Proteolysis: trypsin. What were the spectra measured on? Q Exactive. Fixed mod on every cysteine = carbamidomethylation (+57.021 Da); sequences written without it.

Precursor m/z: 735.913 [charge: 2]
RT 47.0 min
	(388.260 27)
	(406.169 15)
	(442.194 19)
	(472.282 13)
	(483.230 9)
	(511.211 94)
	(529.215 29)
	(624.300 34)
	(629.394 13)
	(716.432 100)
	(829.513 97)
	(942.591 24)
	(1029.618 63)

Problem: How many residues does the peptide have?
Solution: It contains 13 residues.

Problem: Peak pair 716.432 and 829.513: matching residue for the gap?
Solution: They sit 113.081 apart, and that matches leucine or isoleucine (L/I) (residue mass 113.084).

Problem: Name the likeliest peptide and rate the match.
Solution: [Gln->pyro-Glu]-QTTQSLLSQLLQK - very high, 99%

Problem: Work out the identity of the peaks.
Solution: y6 = 716.432, y7 = 829.513, b5-H2O = 511.211, y9 = 1029.618, b6-H2O = 624.300, b5 = 529.215, y3 = 388.260, y8 = 942.591, b4 = 442.194, y5 = 629.394

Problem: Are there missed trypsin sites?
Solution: There are none.

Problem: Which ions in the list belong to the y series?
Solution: y3, y5, y6, y7, y8 and y9.